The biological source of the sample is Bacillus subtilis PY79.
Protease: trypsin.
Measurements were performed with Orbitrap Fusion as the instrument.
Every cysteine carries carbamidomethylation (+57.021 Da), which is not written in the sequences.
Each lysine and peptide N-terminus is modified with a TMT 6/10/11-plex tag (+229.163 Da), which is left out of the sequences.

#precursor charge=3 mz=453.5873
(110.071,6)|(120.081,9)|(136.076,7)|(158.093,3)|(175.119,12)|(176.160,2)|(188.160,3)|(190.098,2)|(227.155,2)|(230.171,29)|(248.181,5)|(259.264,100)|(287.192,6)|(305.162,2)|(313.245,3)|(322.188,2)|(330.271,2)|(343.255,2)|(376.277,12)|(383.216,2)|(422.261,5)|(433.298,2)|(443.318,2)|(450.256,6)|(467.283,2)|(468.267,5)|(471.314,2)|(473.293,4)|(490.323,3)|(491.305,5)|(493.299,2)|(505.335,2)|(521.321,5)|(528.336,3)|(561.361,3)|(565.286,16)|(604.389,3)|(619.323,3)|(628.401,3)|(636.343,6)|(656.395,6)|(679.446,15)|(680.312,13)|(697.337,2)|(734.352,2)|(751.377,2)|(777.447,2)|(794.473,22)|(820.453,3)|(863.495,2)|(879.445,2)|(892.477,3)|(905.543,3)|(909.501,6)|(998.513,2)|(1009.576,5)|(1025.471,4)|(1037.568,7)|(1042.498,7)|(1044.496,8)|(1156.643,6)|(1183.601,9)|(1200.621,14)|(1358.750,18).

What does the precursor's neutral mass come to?
Using (m/z − 1.00728) × 3, the mass is 1357.740 Da.

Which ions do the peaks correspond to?
  230.17 whole tag
  794.47 y4
  1358.75 precursor
  565.29 b3
  679.45 y3
  680.31 b4
  175.12 y1
  120.08 immonium F
  136.08 immonium Y
  1037.57 b5
  450.26 b2
  287.19 b1
  909.50 y5
  422.26 a2
  1009.58 a5
  158.09 y1-NH3
  892.48 y5-NH3
  777.45 y4-NH3
  322.19 y2
  305.16 y2-NH3

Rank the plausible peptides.
GYN[Deamidated]DKFR (very high)

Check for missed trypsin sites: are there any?
The count is 1, after K5.

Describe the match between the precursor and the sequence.
The m/z should be 453.5871 in theory, so the error is +0.3 ppm.

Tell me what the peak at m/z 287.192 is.
m/z 287.192 = b1; the first residue (G), charge 1+.

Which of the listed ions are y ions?
y1, y2, y3, y4 and y5.